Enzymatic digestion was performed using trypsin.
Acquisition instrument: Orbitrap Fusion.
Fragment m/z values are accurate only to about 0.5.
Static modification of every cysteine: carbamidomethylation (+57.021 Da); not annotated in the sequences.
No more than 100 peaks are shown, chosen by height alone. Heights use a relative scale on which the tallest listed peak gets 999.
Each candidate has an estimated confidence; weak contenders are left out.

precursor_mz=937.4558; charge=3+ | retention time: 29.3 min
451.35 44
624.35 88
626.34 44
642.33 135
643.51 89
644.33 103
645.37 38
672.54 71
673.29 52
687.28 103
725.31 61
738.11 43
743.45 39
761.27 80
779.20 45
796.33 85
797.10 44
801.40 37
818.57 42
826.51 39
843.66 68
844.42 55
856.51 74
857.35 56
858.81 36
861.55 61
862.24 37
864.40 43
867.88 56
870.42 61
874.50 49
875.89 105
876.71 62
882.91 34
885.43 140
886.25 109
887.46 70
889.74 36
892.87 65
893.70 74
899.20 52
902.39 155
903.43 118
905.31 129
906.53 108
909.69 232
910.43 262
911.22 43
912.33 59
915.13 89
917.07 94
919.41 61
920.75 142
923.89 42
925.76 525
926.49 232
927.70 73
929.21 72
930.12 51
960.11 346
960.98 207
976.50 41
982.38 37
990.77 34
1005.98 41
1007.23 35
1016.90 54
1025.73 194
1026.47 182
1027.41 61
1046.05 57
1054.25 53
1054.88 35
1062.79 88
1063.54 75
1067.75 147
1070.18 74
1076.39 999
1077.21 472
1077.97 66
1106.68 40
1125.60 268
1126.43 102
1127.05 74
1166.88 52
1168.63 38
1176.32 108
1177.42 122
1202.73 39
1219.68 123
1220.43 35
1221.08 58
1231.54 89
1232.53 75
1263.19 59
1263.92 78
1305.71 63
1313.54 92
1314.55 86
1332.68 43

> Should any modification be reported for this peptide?
No, none to report.

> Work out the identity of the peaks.
y6 = 687.28; y16^2 = 909.69; y17^2 = 960.11; y18^2 = 1025.73; y19^2 = 1076.39; y20^2 = 1125.60; y21^2 = 1176.32; y23^2 = 1263.19; y24^2 = 1313.54; b8 = 761.27; b20^2 = 1062.79; b7-H2O = 642.33

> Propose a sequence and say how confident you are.
#1 AITSSTVTMTNQTMGSVHYISPEQAR (99%)

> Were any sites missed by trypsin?
There are none.

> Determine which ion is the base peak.
For m/z 1076.39, the assignment is y19^2: the last 19 residues (TMTNQTMGSVHYISPEQAR), charge 2+.

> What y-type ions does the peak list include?
y6, y16, y17, y18, y19, y20, y21, y23 and y24.

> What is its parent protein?
non-specific serine/threonine protein kinase (B2M23_10050, A0AAC9W348), residues 157 to 182; it is shared, with other genes numbering 2.